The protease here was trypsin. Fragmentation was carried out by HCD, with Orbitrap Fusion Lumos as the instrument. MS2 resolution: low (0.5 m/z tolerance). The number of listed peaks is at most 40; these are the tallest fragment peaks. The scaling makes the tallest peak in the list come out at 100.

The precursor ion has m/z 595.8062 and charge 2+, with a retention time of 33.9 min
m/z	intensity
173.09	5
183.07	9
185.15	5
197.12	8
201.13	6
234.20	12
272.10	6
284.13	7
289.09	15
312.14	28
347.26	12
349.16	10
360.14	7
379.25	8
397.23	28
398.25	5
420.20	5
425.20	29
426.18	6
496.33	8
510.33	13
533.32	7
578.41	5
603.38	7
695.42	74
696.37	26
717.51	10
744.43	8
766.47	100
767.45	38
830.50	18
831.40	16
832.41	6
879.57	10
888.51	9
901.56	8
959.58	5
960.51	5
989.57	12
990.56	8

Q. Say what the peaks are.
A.
- b2+, 183.07
- y2+, 234.20
- a3+, 284.13
- b3+, 312.14
- y3+, 347.26
- a4+, 397.23
- b4+, 425.20
- b4+ 13C, 426.18
- b5+, 496.33
- y4+, 510.33
- y6+, 695.42
- y6+ 13C, 696.37
- y7+, 766.47
- y7+ 13C, 767.45
- y8+, 879.57

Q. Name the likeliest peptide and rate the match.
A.
- [Gln->pyro-Glu]-QAEIAGQYLSK (very high, 99%)

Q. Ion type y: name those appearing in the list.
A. y2, y3, y4, y6, y7 and y8.

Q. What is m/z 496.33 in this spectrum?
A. The peak at m/z 496.33 is assigned to b5+, which represents the first 5 residues (QAEIA), charge 1+.

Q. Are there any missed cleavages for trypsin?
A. The peptide contains none.

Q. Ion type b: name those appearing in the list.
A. b2, b3, b4 and b5.